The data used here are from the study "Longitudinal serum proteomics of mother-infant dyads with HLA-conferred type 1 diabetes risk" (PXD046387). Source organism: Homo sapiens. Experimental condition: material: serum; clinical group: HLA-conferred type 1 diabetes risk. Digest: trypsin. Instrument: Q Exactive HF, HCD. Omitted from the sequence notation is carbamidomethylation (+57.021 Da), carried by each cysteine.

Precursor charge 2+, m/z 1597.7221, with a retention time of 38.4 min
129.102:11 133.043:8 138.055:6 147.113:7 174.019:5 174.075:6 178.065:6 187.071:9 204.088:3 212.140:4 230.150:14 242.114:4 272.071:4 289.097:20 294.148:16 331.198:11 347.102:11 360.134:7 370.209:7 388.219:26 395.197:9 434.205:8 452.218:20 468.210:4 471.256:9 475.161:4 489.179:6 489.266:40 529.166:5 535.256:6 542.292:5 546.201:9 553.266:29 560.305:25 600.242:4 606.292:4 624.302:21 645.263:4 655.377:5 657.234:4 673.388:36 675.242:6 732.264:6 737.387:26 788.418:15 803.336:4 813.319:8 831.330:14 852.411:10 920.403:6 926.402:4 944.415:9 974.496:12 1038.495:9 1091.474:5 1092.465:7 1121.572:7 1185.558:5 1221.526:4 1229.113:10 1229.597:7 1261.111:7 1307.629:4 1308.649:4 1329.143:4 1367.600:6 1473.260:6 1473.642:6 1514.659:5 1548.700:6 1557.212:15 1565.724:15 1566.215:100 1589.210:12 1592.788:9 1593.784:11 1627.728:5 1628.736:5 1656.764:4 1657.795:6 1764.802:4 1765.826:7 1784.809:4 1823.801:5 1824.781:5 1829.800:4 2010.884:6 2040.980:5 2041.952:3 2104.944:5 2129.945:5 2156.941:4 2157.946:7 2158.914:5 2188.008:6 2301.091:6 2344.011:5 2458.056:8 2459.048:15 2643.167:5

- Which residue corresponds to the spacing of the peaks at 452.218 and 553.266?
  The two peaks differ by 101.048; this matches threonine (T), residue mass 101.048.

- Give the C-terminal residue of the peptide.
  Lysine [K].

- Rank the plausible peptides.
  GECQAEGVLFFQGDREWFWDLATGTM[Oxidation]K
Chance of being right: 0.99

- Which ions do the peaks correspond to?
  129.102 = y1-18, 133.043 = Imm-C(cam), 147.113 = y1, 187.071 = b2, 230.150 = y2-64, 294.148 = y2, 331.198 = y3-64, 347.102 = b3, 360.134 = int. CQA, 388.219 = y4-64, 395.197 = y3, 434.205 = y4-18, 452.218 = y4, 475.161 = b4, 489.179 = int. ECQA, 489.266 = y5-64, 529.166 = b5-17, 535.256 = y5-18, 546.201 = b5, 553.266 = y5, 560.305 = y6-64, 606.292 = y6-18, 624.302 = y6, 657.234 = b6-18, 673.388 = y7-64, 675.242 = b6, 732.264 = b7, 737.387 = y7, 788.418 = y8-64, 803.336 = a8, 813.319 = b8-18, 831.330 = b8, 852.411 = y8, 926.402 = b9-18, 944.415 = b9, 974.496 = y9-64, 1038.495 = y9, 1091.474 = b10, 1185.558 = y10, 1221.526 = b11-17, 1565.724 = parent-64^2, 1589.210 = parent-17^2, 1592.788 = y13-64, 1593.784 = y13-64 13C, 1823.801 = b16, 2156.941 = b18, 2157.946 = b18 13C, 2458.056 = b20, 2459.048 = b20 13C